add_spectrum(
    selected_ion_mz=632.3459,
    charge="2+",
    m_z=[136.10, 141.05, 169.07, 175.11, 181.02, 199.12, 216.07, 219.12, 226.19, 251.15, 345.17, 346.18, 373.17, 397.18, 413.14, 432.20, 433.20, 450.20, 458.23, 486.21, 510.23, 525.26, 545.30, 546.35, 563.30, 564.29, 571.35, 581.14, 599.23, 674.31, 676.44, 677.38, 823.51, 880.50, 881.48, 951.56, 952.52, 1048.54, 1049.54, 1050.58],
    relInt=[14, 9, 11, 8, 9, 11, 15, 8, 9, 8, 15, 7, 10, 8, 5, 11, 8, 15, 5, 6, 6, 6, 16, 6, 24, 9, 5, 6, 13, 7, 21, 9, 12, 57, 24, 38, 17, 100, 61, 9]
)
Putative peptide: SQPAGFILFQR [near certain]
Calculated monoisotopic mass: 1262.6772 Da
Matched intensity: 73%
Backbone bonds with an ion: 8 of 10
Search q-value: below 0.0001
Source protein: beta-N-acetylhexosaminidase (Tery_3725, Q10Y93)
Protein positions: 24-34
Organism: Trichodesmium erythraeum
Neutral mass: 1262.677 Da
Residues the ladder does not order: S1-Q2, F9-Q10
Fragment assignments:
175.11	y1
450.20	y3
563.30	y4
676.44	y5
823.51	y6
880.50	y7
951.56	y8
1048.54	y9
525.26	y9 2+
216.07	b2
432.20	y3-H2O
545.30	y4-H2O
199.12	b2-NH3
571.35	b6-NH3
413.14	a5
564.29	y4 iso1
677.38	y5 iso1
881.48	y7 iso1
952.52	y8 iso1
1049.54	y9 iso1

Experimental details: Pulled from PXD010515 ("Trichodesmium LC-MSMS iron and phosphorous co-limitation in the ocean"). The specimen is from Trichodesmium erythraeum IMS101. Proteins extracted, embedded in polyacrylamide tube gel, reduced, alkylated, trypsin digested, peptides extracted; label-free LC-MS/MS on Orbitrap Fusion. Sample conditions: strain: IMS101. The digestion used trypsin. The measurements were made on Orbitrap Fusion. Fragments were measured at unit resolution, so match them within 0.5 m/z.